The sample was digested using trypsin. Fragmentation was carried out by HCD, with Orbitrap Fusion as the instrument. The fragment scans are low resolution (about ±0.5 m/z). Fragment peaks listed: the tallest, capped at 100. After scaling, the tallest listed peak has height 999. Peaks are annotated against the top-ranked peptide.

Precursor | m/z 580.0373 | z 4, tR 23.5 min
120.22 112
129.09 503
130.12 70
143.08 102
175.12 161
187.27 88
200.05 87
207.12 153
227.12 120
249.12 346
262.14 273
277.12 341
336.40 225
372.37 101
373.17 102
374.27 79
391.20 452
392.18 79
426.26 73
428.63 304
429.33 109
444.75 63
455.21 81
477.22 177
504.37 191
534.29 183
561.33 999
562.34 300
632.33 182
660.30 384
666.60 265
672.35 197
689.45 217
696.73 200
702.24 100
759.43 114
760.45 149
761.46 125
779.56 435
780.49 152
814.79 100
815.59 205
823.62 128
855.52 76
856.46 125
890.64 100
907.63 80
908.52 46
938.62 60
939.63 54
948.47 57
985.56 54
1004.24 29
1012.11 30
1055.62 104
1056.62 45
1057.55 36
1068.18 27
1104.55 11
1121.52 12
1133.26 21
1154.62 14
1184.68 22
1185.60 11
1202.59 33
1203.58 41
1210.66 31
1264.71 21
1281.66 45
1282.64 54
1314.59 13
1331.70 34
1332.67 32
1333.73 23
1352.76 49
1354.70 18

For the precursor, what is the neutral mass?
2316.120 Da, i.e. (m/z − 1.00728) × 4.

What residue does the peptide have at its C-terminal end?
Arginine (R)

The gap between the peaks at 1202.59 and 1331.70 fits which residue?
Observed difference: 129.11. Matching residue: glutamate (E). Residue mass: 129.04.

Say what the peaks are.
175.12 (y1 +R) | 262.14 (y2 +S) | 391.20 (y3 +E) | 504.37 (y4 +L) | 561.33 (y5 +G) | 689.45 (y6 +Q) | 760.45 (y7 +A) | 985.56 (y18^2) | 277.12 (b2 +FE) | 1202.59 (b11) | 1331.70 (b12 +E) | 666.60 (b12^2) | 477.22 (b13^3 +P) | 779.56 (b14^2 +E) | 814.79 (b15^2 +A) | 907.63 (b17^2 +QG) | 373.17 (y3-H2O) | 1012.11 (y19-H2O^2) | 1184.68 (b11-H2O) | 1314.59 (b12-NH3) | 249.12 (a2) | 672.35 (y12^2 or y6-NH3) | 392.18 (y3 isotope) | 562.34 (y5 isotope) | 1332.67 (b12 isotope)

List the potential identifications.
  FEAGSKEKPLDEPEAQGLESR (firm)

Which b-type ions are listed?
b2, b11, b12, b13, b14, b15 and b17.

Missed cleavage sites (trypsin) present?
It contains 1, located after K6.